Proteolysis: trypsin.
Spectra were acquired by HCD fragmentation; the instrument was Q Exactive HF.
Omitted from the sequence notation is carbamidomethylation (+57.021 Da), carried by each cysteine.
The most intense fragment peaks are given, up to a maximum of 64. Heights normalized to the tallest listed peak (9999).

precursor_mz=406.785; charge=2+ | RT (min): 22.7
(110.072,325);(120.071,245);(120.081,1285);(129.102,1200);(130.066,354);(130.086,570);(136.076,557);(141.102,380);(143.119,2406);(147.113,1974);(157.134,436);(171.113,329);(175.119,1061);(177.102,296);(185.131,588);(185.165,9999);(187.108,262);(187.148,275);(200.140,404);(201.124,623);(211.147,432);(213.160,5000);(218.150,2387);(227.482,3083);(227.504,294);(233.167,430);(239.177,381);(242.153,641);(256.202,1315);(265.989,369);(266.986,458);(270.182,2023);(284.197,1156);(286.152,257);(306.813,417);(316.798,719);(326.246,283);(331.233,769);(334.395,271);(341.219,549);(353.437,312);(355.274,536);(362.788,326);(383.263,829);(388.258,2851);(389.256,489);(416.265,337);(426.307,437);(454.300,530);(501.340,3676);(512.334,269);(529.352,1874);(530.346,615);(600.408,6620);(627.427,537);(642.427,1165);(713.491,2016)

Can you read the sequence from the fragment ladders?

Precursor record: m/z 406.785 | charge 2+ | neutral mass 811.555 Da.

y ladder, read from the C-terminal end, beginning with water plus a proton (19.018):
y1 147.113: +128.095 = K
y2 218.150: +71.037 = A
y3 331.233: +113.083 = L/I
y4 388.258: +57.025 = G
y5 501.340: +113.082 = L/I
y6 600.408: +99.068 = V
y7 713.491: +113.083 = L/I
Step from the last y ion to MH+: 99.07 = V

The peptide assignment is VLVLGLAK, for which the calculated mass is 811.553 Da. Note that the steps do not separate L from I.

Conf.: near certain, 99%
Peak assignments: y1-18 (129.102) | y1-17 (130.086) | internal LG-28 (143.119) | y1 (147.113) | internal LG (171.113) | a2 (185.165) | y2-18 (200.140) | y2-17 (201.124) | b2 (213.160) | y2 (218.150) | internal VLG (270.182) | internal LGL (284.197) | internal LVL (326.246) | y3 (331.233) | internal LVLG (383.263) | y4 (388.258) | y5 (501.340) | y6 (600.408) | y7 (713.491)